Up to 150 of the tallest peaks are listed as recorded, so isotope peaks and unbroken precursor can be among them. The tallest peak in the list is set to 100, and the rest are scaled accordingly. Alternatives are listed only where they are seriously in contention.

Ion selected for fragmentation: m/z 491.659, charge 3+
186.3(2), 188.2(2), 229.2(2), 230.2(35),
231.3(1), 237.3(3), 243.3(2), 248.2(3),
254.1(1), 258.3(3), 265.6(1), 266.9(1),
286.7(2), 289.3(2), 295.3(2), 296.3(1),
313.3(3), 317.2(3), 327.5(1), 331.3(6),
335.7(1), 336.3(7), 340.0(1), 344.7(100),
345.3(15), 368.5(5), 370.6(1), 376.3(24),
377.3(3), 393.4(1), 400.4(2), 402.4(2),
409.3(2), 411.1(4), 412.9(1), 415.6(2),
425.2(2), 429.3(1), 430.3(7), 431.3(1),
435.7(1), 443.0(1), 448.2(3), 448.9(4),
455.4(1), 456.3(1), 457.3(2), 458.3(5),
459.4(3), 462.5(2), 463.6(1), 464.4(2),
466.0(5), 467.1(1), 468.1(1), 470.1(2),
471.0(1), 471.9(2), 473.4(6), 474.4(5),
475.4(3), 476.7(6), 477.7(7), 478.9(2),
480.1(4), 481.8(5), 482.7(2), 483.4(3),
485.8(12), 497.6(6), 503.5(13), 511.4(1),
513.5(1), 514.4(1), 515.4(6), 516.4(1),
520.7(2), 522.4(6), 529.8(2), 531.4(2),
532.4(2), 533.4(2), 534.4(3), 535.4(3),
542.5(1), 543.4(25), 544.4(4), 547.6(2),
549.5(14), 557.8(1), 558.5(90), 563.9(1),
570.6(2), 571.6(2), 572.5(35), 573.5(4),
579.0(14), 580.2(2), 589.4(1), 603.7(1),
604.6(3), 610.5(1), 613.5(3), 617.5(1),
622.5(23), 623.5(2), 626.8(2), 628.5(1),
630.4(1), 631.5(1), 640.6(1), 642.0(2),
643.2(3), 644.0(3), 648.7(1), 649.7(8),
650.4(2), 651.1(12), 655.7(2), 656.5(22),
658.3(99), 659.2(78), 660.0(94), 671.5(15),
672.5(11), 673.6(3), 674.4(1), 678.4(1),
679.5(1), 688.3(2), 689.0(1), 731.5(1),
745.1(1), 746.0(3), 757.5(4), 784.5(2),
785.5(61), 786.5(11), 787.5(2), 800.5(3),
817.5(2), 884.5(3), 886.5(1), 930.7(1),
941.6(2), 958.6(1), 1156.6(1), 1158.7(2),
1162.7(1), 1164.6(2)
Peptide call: [TMT6plex]-SLLLEVGRK[TMT6plex]
P(correct): 0.99
Modified residues: a TMT 6/10/11-plex tag on the N-terminus and a TMT 6/10/11-plex tag on K9; Elemental formula: C61[13C]8H123N15[15N]2O17; Bond coverage: 7 of 8; Organism: Mus musculus; Residues the ladder does not order: G7-R8
Labelled peaks: 230.2 is y4 3+ | 317.2 is b1 | 344.7 is y4 2+ | 376.3 is y1 | 377.3 is y1 iso1 | 430.3 is b2 | 431.3 is b2 iso1 | 466.0 is y6 2+ | 485.8 is parent-H2O 3+ | 522.4 is y7 2+ | 543.4 is b3 | 544.4 is b3 iso1 | 549.5 is b8 2+ | 572.5 is y3-NH3 | 573.5 is y3-NH3 iso1 | 579.0 is y8 2+ | 656.5 is b4 | 671.5 is y4-NH3 | 785.5 is b5 | 786.5 is b5 iso1 | 884.5 is b6

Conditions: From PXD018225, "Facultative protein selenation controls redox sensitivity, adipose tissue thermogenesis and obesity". Sample species: Mus musculus. The protease here was trypsin. MS instrument: LTQ Orbitrap Velos | fragmentation: CID. Fragments were measured at unit resolution, so match them within 0.5 m/z.